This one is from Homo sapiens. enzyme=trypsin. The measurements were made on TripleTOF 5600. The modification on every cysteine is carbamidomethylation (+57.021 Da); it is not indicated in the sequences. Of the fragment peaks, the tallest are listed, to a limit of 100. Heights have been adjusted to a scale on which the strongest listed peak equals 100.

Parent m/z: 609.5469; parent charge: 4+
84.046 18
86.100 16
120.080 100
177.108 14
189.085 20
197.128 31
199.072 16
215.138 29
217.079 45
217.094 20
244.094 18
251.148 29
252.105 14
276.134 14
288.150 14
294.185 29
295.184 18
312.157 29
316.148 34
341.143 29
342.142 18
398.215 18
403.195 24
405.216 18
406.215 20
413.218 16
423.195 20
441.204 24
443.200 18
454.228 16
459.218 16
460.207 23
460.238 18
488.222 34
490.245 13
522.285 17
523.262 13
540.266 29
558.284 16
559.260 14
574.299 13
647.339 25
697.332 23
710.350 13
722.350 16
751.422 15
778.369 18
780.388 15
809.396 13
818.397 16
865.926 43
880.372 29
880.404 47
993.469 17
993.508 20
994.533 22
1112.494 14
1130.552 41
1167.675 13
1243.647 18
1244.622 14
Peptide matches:
- EISEVFPDQFIHLGGDEVEFK, 90%
Formula: C112H163N25O36
Theoretical neutral mass: 2434.1693 Da
Precursor mass error: -4.4 ppm
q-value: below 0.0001
From protein: Beta-hexosaminidase subunit beta (HEXB, P07686)
Protein positions: 339-359
Neutral mass: 2434.158 Da
Peak labels:
84.046	imm E-H2O
120.080	imm F
215.138	a(2)
294.185	y(2)
312.157	b(3)-H2O
403.195	y(7)-H2O²⁺
405.216	y(3)-H2O
441.204	b(4)-H2O
459.218	b(4)
522.285	y(4)
540.266	b(5)-H2O
558.284	b(5)
865.926	y(15)²⁺
880.404	y(8)
993.469	y(9)
1130.552	y(10)
1243.647	y(11)